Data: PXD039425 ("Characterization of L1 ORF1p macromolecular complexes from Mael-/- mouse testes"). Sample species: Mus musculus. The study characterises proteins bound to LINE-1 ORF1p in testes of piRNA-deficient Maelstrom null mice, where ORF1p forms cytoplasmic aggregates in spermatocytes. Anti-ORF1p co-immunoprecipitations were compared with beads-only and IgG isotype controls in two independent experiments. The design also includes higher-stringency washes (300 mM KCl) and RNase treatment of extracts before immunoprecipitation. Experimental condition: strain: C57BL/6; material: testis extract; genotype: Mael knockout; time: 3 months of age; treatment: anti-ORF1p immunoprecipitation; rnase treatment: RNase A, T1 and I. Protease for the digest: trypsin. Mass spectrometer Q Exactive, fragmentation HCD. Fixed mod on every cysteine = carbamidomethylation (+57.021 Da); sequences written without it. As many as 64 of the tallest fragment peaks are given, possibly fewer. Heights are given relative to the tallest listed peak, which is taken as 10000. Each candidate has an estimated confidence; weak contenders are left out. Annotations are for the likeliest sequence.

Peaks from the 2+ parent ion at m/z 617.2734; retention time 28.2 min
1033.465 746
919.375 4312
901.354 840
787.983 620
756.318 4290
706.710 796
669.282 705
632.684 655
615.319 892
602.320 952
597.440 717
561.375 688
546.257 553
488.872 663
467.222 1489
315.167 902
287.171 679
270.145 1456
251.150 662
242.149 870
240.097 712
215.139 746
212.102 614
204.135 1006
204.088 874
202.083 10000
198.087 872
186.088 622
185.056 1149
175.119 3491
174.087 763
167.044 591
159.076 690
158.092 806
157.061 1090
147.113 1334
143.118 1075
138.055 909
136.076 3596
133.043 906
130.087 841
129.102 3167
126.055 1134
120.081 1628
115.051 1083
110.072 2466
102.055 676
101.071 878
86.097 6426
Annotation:
mz,ion
175.12,y(1)
467.22,y(3)
669.28,y(5)
756.32,y(6)
919.38,y(7)
202.08,b(2)
315.17,b(3)
158.09,y(1)-NH3
185.06,b(2)-NH3
174.09,a(2)
287.17,a(3)
86.10,immonium L/I
102.06,immonium E
136.08,immonium Y
Best hit: SNIYSSDYER [almost certain]
Modified residues: none; Theoretical neutral mass: 1232.5309 Da; Error: +1.1 ppm; Bond coverage: 6 of 9; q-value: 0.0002; Observed mass: 1232.532 Da; Stretches of unproven order: S1-N2, S6-D7, Y8-E9